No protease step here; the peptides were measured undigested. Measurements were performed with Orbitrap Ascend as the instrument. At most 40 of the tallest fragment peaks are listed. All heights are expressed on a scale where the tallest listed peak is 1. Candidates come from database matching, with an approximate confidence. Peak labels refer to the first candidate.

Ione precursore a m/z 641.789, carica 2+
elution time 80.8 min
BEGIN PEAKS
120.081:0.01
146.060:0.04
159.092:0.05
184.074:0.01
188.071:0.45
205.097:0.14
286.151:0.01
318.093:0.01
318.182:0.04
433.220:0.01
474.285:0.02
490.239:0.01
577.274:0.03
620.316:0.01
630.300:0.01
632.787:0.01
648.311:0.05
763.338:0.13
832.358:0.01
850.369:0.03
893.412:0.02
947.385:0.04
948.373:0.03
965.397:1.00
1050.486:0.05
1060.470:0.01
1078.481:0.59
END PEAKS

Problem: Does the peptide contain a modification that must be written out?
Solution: No, there is none to report.

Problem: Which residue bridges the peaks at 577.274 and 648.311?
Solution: The gap comes to 71.037. The residue that fits is alanine (A), residue mass 71.037.

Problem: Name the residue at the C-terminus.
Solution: Tryptophan (W).

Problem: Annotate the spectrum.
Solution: 205.097 y1; 318.182 y2; 286.151 b2; 433.220 b3; 490.239 b4; 577.274 b5; 648.311 b6; 763.338 b7; 850.369 b8; 965.397 b9; 1078.481 b10; 630.300 b6-H2O; 832.358 b8-H2O; 947.385 b9-H2O; 948.373 b9-NH3; 1060.470 b10-H2O; 620.316 a6; 1050.486 a10; 632.787 parent-H2O²⁺; 318.093 int DSD; 120.081 immonium F; 159.092 immonium W

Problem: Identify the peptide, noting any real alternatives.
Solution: REFGSADSDLW 0.99